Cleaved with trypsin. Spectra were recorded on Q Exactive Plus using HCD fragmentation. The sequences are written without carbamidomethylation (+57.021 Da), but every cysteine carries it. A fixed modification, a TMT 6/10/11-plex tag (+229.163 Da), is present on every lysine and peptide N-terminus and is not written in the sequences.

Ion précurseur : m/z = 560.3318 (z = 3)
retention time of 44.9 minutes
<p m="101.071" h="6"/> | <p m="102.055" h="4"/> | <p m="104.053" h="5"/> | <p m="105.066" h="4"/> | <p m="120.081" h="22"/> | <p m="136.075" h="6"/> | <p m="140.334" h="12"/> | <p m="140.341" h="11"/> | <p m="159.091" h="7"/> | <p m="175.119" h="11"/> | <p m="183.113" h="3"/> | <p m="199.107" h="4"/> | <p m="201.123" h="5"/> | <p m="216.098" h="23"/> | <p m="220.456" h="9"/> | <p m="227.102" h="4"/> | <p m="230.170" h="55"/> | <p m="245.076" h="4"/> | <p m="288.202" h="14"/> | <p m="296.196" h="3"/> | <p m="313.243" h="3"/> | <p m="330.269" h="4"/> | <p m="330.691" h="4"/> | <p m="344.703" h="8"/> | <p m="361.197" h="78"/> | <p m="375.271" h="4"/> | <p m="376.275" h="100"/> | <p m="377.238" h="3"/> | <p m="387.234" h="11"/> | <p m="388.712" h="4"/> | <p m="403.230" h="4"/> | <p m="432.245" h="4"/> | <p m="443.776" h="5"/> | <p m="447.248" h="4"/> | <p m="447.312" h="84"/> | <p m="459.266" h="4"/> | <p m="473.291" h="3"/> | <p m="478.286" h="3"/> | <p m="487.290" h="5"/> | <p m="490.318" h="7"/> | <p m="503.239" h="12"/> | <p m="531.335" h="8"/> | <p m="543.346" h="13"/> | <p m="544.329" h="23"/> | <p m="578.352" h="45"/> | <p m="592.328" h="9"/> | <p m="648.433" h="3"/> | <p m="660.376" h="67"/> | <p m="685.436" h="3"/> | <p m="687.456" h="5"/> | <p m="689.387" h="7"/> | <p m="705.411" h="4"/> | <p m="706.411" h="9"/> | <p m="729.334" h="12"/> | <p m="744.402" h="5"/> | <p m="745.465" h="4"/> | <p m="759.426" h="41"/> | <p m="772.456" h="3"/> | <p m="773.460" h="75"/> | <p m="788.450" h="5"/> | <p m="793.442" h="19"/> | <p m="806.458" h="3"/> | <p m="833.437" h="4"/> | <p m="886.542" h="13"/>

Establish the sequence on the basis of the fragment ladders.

For the precursor at m/z 560.3318 in charge state 3+, the neutral mass is 1677.974 Da.

The y-ion series, read from the C-terminus, with a start of 19.018 (water plus a proton):
y1 376.275: +357.257 = K(+229.16)
y2 447.312: +71.037 = A
y3 578.352: +131.040 = M
y4 706.411: +128.059 = Q
y5 793.442: +87.031 = S
From the final y ion to the whole peptide (MH+): 885.54 = a stretch of undetermined residues

b ions, from the N-terminus, starting at a proton (1.007):
b(n) 531.335: +530.328 = a stretch of undetermined residues
b(n) 660.376: +129.041 = E
b(n) 773.460: +113.084 = L/I
b(n) 886.542: +113.082 = L/I

These steps get as far as {530.328}ELLSQMAK, leaving the gaps open. L is written for L/I.

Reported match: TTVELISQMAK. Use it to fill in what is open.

530.328 Da is [TMT6plex]-TTV, whose residues add up to 530.327.
Calculated mass 1677.974 Da; observed 1677.974 Da.

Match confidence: high
What each peak is: 376.28 = y1, 447.31 = y2, 578.35 = y3, 706.41 = y4, 793.44 = y5, 531.34 = b3, 660.38 = b4, 773.46 = b5, 886.54 = b6, 689.39 = y4-NH3, 388.71 = y5-NH3++, 745.47 = a5, 183.11 = int. TV-H2O, 201.12 = int. TV, 216.10 = int. SQ, 101.07 = immonium Q, 102.06 = immonium E, 104.05 = immonium M, 230.17 = tag ion
Probably co-isolated: GSFALTFPEPCAR, 3+, precursor 561.29. Ions: 175.12 = y1, 503.24 = y4, 592.33 = b4, 705.41 = b5, 729.33 = y6, 806.46 = b6